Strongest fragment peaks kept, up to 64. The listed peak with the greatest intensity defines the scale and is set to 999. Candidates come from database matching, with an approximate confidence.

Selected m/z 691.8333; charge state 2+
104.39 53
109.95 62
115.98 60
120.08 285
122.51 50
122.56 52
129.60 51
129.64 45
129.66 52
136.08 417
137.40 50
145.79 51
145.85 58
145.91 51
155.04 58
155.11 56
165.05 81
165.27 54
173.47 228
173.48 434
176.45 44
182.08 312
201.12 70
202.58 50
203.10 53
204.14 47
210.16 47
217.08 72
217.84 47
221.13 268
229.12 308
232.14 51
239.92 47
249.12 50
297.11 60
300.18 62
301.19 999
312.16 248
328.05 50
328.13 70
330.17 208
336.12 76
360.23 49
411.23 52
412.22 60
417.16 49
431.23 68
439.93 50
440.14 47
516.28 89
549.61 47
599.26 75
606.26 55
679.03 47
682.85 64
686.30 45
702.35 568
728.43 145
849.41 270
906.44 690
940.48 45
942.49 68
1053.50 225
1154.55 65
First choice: no reliable match
Precursor neutral mass: 1381.652 Da

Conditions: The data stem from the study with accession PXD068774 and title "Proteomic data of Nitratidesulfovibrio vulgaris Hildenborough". Organism(s): Nitratidesulfovibrio vulgaris str. Hildenborough. Cell pellets freeze-thaw lysed, deoxycholate, DTT/IAA, in-solution trypsin digestion, BSA spike, C18 ziptip desalting; nanoLC C18 120-min gradient, Orbitrap Fusion positive mode, CID MS2 in ion trap, label-free. Conditions of this sample: strain: Hildenborough DSM 644; material: whole cell pellet; treatment: no sulfamethoxazole; dose: 0 µM; medium: hydrogen, acetate, sulfate; time: day 31, late stationary phase; extract: tryptic digest of crude extract. Protease used: trypsin. Data were collected with HCD fragmentation on Orbitrap Fusion.